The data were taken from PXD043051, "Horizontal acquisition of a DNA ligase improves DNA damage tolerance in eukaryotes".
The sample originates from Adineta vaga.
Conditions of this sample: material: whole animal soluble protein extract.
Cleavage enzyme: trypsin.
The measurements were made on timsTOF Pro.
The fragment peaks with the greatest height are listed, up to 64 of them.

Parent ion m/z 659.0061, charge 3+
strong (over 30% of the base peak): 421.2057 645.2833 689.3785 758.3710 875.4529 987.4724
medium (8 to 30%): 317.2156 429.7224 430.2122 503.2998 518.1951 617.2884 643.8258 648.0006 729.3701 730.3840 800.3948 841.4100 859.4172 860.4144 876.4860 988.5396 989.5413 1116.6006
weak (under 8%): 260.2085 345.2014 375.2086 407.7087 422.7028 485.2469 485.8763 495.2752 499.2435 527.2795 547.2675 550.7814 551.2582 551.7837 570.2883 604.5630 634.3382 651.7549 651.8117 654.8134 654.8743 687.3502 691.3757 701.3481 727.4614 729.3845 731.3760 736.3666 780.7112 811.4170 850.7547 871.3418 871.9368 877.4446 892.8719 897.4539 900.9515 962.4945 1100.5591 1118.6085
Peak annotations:
317.2156  y3
503.2998  y4
689.3785  y5
875.4529  y6
988.5396  y7
1116.6006  y8
730.3840  y11 2+
645.2833  b5
758.3710  b6
859.4172  b7
430.2122  b7 2+
987.4724  b8
1100.5591  b9
550.7814  b9 2+
643.8258  b10 2+
429.7224  y6-NH3 2+
900.9515  y14-H2O 2+
841.4100  b7-H2O
421.2057  b7-H2O 2+
617.2884  a5
860.4144  b7 iso1
Interpretation: RETEEITQIWWWGLK
Certainty: 0.99
Mods: none
Theoretical neutral mass: 1973.9999 Da
Bond coverage: 9 of 14
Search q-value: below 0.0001
Stretches of unproven order: R1-E4, G13-K15